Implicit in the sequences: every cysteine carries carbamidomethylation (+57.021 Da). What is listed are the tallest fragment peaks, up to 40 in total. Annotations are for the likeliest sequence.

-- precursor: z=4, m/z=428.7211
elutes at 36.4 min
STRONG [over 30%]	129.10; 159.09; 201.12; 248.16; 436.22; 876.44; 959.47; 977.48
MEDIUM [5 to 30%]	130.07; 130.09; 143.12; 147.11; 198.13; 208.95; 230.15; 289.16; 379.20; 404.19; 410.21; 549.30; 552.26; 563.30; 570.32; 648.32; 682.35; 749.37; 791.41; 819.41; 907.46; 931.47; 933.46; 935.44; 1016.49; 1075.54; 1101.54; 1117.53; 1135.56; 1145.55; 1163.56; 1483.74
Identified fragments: y1 147.11, y2 248.16, y3 379.20, y4 436.22, y5 549.30, y13 1483.74, b6 682.35, b7 819.41, b7 2+ 410.21, b8 876.44, b9 977.48, b10 1163.56, y1-H2O 129.10, y1-NH3 130.09, y2-H2O 230.15, b9-H2O 959.47, b10-H2O 1145.55, a2 201.12, a7 791.41, a10 1135.56, immonium W 159.09
Putative peptide: DLARPEHGTWLGMTK (very strong, 99%)
Mods: none | Monoisotopic mass: 1710.8512 Da | Explained intensity: 70% | Bonds covered: 10 of 14 | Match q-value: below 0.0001 | Protein: Uncharacterized protein (SMACR_00736, A0A8S9A4V8) | Species: Sordaria macrospora | Measured neutral mass: 1710.855 Da | Order not fixed by the main ion series: D1-L2, A3-E6

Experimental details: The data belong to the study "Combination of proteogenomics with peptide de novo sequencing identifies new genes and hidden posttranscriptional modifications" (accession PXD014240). The biological source of the sample is Sordaria macrospora. Sample conditions: strain: R19027 (wild type); genotype: wild type; genome: PRJNA391581; material: mycelium; time: 7 days; medium: BMM liquid medium; method: trypsin digestion, pH 8. The proteins were cleaved with trypsin.